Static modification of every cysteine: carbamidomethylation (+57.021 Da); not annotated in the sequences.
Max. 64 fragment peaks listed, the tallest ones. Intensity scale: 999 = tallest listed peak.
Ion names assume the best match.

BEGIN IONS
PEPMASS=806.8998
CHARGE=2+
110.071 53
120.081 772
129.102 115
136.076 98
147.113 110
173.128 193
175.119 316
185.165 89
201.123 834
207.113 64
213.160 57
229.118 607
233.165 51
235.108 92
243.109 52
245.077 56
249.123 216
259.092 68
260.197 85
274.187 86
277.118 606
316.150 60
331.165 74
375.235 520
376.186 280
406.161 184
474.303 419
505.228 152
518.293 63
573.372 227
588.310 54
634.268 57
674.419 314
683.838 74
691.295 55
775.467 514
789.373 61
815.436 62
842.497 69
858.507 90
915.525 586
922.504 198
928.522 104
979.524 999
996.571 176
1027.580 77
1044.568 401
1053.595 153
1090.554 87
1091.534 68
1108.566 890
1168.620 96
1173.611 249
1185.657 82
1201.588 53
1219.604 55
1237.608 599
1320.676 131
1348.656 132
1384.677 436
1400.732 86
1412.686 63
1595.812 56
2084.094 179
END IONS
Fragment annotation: 175.119 y1+ +R, 274.187 y2+ +V, 375.235 y3+ +T, 474.303 y4+ +V, 573.372 y5+ +V, 674.419 y6+ +T, 775.467 y7+ +T, 922.504 y8+ +M[Oxidation], 979.524 y9+ +G, 1108.566 y10+ +E, 1237.608 y11+ +E, 1384.677 y12+ +F, 229.118 b2+ +DI, 376.186 b3+ +F, 505.228 b4+ +E, 634.268 b5+ +E, 691.295 b6+ +G, 858.507 y8-CH4SO+, 915.525 y9-CH4SO+, 1044.568 y10-CH4SO+, 1090.554 y10-H2O+, 1091.534 y10-NH3+, 1173.611 y11-CH4SO+, 1219.604 y11-H2O+, 1320.676 y12-CH4SO+, 683.838 y12-H2O++, 201.123 a2+, 249.123 internal FE-CO, 259.092 internal EE, 277.118 internal FE, 406.161 internal FEE, 120.081 imm. F
Sequence: DIFEEGM[Oxidation]TTVVTVR (99%)
Elemental formula: C69H113N17O25S
Calculated mass: 1611.7814 Da
Precursor mass error: +2.2 ppm
Intensity explained: 80%
Cleavages seen: 12 of 13

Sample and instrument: This one is from Nicotiana benthamiana. Proteins were cut into peptides with trypsin. The software merged each recognised isotope cluster into one peak at charge 1.